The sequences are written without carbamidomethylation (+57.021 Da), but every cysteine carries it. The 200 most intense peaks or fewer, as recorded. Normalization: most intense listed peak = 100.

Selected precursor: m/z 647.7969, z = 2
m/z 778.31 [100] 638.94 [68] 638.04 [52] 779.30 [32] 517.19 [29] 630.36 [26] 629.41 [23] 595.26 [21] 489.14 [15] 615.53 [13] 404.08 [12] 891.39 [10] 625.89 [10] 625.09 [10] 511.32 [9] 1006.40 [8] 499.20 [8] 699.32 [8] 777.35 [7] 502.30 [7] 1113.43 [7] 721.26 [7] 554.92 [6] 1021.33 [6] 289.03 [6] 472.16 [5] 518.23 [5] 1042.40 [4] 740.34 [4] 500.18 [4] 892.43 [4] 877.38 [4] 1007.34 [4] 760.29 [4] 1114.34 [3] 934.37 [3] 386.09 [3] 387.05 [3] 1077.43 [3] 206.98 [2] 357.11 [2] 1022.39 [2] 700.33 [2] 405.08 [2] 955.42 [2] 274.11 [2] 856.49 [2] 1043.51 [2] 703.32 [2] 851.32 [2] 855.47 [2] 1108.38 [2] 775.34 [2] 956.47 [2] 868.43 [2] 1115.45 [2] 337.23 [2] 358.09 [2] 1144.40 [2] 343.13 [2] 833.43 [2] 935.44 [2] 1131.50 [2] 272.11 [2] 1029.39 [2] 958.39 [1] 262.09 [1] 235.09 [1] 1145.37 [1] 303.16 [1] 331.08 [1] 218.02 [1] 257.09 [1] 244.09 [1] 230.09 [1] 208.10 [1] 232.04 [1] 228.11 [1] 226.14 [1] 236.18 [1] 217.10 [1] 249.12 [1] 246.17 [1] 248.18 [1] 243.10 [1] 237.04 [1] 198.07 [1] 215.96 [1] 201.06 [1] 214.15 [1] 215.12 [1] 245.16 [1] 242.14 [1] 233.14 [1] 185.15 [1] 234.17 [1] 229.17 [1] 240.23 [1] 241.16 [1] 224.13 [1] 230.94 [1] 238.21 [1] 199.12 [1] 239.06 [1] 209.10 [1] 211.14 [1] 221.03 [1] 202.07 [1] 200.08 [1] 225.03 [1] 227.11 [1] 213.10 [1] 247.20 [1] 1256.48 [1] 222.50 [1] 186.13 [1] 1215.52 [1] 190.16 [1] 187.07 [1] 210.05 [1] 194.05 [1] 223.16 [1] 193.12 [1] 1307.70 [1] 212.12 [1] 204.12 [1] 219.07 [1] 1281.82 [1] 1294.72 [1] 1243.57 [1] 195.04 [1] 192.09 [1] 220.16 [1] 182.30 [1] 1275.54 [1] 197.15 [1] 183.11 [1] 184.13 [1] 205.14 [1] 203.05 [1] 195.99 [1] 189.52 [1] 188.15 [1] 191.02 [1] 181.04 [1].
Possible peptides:
1. CGADIPSQEADK[Label:2H(4)]	99%
Modifications: a SILAC label on K12; Formula: C51H79[2H]4N15O22S; Monoisotopic mass: 1293.5809 Da; Error: -1.3 ppm; Share of listed intensity explained: 50%; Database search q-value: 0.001; Protein: Interferon-induced GTP-binding protein Mx2 (MX2, P20592); Residues: 407-418; Taxon: Homo sapiens; Measured neutral mass: 1293.579 Da; Order not shown by the fragments: C1-G2, P6-K12
Explained peaks: 778.31 is y7, 891.39 is y8, 1006.40 is y9, 1077.43 is y10, 289.03 is b3, 404.08 is b4, 517.19 is b5, 760.29 is y7-H2O, 386.09 is b4-H2O, 499.20 is b5-H2O, 489.14 is a5, 638.94 is parent-H2O++, 405.08 is b4 13C, 518.23 is b5 13C, 779.30 is y7 13C, 892.43 is y8 13C, 1007.34 is y9 13C

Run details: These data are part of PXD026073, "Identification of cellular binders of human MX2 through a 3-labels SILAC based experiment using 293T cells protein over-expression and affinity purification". Sample: Homo sapiens. Conditions of this sample: strain: 293T; material: cell lysate; extract: streptavidin affinity purification. The proteins underwent trypsin digestion. Note that the instrument was LTQ Orbitrap Velos. Fragment masses are of low resolution, good to about 0.5 m/z.